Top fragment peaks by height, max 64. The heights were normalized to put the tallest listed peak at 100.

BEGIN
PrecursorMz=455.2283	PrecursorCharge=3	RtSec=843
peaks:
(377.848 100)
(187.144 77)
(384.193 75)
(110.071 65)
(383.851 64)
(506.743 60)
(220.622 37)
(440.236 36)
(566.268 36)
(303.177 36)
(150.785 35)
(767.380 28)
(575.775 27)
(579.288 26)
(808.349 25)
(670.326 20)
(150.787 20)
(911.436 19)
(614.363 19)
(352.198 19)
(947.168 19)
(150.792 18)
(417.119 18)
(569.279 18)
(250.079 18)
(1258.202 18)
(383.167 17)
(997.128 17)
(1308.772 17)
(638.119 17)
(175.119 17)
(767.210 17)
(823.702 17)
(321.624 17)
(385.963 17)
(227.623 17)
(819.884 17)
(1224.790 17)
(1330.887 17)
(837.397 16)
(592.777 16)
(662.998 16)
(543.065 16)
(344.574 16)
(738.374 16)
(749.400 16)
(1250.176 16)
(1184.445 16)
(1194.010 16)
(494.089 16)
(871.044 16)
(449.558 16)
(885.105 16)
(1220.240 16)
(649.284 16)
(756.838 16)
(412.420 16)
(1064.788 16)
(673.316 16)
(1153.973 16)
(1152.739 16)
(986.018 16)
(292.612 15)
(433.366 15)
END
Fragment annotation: y1+ +R = 175.119, y2+ +Q = 303.177, y3+ +H = 440.236, y3++ = 220.622, y4+ +E = 569.279, y5+ +T = 670.326, y6+ +P = 767.380, y6++ = 384.193, y8+ +GS = 911.436, y9++ +T = 506.743, y10+++ +H = 383.851, b3+ +TLH = 352.198, y10-H2O++ = 566.268, b6-H2O+ = 579.288, a2+ = 187.144, int. HTGS = 383.167, immonium H = 110.071
Rank 1: TLHTGSPTEHQR
Certainty: 99%
PTMs: none
Elemental formula: C56H90N20O20
Share of listed intensity explained: 42%
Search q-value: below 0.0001
Protein's organism: Chlamydomonas reinhardtii

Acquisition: Sample organism: Chlamydomonas reinhardtii. Sample conditions: material: soluble secretome of mating gametes; extract: SDS-PAGE gel slice, tryptic digest. The digesting enzyme was trypsin. Mass spectrometer used: Orbitrap Fusion.